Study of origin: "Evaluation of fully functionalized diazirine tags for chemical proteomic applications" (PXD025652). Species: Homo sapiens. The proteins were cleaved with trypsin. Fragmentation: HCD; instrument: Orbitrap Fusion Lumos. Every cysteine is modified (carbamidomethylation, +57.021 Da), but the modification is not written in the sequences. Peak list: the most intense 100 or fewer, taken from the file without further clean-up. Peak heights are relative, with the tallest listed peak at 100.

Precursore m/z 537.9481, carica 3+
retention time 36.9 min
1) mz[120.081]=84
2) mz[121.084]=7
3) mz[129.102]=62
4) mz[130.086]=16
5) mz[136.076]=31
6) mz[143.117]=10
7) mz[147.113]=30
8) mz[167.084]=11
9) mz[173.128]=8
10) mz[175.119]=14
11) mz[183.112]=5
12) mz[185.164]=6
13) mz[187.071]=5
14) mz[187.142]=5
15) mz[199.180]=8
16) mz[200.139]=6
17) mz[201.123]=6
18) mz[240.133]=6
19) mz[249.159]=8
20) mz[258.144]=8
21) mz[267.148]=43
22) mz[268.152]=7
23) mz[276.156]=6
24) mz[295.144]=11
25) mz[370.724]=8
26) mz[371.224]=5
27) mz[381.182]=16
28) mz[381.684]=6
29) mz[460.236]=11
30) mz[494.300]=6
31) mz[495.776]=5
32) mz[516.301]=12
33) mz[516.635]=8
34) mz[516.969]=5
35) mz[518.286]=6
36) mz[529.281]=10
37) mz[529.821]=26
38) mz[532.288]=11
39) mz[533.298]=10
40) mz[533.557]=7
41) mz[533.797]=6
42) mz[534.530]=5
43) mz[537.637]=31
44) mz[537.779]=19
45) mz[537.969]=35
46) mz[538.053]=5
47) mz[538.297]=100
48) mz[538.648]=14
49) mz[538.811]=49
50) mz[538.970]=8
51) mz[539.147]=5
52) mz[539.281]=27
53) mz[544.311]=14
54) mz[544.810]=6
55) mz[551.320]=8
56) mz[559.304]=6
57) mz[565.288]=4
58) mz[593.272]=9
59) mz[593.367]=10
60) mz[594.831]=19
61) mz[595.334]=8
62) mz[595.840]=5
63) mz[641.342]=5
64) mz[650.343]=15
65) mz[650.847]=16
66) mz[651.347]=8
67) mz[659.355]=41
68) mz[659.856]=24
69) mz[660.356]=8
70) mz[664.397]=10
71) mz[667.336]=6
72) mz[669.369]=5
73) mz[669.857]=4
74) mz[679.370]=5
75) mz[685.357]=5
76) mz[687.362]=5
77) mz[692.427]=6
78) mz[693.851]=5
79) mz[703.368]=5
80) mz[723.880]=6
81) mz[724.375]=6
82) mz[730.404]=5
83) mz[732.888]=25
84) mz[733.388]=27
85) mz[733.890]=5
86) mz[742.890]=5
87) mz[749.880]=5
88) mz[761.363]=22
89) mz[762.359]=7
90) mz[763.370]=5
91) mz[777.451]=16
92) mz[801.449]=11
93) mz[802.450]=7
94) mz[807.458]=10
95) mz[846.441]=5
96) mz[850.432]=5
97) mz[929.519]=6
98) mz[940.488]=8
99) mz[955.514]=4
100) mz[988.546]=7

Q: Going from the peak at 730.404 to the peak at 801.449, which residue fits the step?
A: Measured gap 71.045 versus residue mass 71.037: a match to alanine (A).

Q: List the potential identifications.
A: FFETSAKANINIEK
Chance of being right: 0.99

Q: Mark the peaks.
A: 120.081: immonium F, 129.102: y1-H2O, 267.148: a2, 659.355: y12²⁺, 147.113: y1, 733.388: y13²⁺+i, 732.888: y13²⁺, 659.856: y12²⁺+i, 594.831: y11²⁺, 650.847: y12-NH3²⁺, 130.086: y1-NH3, 650.343: y12-H2O²⁺, 544.311: y10²⁺, 801.449: y7, 295.144: b2, 258.144: y2-H2O, 660.356: y12²⁺+2i, 595.334: y11²⁺+i, 651.347: y12-NH3²⁺+i, 268.152: a2+i, 121.084: immonium F+i, 802.450: y7+i, 724.375: b13-H2O²⁺, 276.156: y2, 544.810: y10²⁺+i, 723.880: y13-H2O²⁺, 595.840: y11²⁺+2i, 733.890: y13²⁺+2i, 730.404: y6

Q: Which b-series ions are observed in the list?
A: b2.

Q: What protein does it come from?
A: Ras-related protein Rab-10 (RAB10, P61026), residues 148 to 161.